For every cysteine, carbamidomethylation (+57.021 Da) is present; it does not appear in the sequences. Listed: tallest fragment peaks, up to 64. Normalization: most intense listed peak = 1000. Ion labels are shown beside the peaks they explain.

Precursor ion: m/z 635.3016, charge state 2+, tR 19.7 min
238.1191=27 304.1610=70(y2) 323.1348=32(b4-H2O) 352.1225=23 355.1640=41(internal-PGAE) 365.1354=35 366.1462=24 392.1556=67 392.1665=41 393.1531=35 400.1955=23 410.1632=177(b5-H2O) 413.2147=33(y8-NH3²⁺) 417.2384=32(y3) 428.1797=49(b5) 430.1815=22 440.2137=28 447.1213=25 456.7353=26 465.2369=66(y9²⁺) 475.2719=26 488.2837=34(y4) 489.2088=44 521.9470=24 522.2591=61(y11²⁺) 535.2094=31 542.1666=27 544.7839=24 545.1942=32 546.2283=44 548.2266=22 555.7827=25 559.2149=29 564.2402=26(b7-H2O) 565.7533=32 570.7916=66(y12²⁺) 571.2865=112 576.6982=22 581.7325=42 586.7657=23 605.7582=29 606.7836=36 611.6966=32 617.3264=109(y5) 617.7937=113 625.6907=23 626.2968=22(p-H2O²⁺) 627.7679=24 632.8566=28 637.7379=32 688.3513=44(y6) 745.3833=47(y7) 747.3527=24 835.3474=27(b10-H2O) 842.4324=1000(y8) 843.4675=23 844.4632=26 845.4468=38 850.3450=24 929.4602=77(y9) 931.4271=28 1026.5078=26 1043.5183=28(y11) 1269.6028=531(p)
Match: EPGGSPGAEAIRE [high, 99%]
PTMs: none
Molecular formula: C52H84N16O21
Monoisotopic mass: 1268.5997 Da
Share of listed intensity explained: 64%
Protein match: Thymidylate kinase (tmk, Q9RQJ9)
Protein positions: 40-52
Measured neutral mass: 1268.589 Da
Cleavage: one end was not made by the enzyme
Residues the ladder does not order: R12-E13

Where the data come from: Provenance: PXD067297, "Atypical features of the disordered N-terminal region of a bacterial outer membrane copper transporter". This sample is of Caulobacter vibrioides NA1000 origin. Recorded for this sample: strain: NA1000; medium: PYE. Protein cleavage by trypsin. Measured on timsTOF Pro.